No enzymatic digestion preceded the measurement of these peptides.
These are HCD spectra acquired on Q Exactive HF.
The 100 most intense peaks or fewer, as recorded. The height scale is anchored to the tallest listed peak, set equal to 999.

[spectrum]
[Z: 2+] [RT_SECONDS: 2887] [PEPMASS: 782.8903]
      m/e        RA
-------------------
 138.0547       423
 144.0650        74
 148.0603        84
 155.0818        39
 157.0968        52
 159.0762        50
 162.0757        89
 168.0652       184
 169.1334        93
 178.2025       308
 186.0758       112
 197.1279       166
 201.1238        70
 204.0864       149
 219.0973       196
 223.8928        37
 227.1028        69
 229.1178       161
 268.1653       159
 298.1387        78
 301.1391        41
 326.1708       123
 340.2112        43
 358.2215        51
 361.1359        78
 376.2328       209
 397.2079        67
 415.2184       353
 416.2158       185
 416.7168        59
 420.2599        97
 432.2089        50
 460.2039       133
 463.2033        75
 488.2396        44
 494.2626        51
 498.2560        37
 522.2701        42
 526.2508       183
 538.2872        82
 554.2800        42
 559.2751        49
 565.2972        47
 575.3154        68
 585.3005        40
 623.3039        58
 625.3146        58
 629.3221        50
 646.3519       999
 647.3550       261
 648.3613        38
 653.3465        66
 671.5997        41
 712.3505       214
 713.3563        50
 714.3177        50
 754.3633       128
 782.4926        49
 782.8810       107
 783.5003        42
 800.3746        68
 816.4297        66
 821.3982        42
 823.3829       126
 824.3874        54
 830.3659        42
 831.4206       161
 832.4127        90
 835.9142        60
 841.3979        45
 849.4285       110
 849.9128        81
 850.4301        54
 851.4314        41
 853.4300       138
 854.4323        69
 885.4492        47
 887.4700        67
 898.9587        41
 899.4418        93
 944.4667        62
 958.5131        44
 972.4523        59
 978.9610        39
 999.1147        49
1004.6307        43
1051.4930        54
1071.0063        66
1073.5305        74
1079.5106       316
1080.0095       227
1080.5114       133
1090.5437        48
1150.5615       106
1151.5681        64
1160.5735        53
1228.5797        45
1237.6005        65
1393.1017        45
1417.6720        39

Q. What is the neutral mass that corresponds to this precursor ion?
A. 1563.766 Da, which is the difference m/z − 1.00728 multiplied by 2.

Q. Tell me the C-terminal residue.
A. Glutamate (E).

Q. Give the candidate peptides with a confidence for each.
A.
#1 EVVPEVAEPEAPVAE (confidence 0.98)

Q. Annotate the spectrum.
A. y1 (148.06) | y2 (219.10) | y4 (415.22) | y7 (712.35) | y8 (841.40) | y12 (1237.60) | b2 (229.12) | b5 (554.28) | b6 (653.35) | b8 (853.43) | b11 (1150.56) | y4-H2O (397.21) | y8-H2O (823.38) | a2 (201.12) | int. APV (268.17) | int. AEP (298.14) | int. VPE (326.17) | int. PEAPV (494.26) | int. PEVAE (526.25) | int. PEAPVA (565.30) | int. PEVAEP (623.30) | y7 13C (713.36) | y8-H2O 13C (824.39) | b8 13C (854.43) | b11 13C (1151.57)

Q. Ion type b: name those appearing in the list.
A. b2, b5, b6, b8 and b11.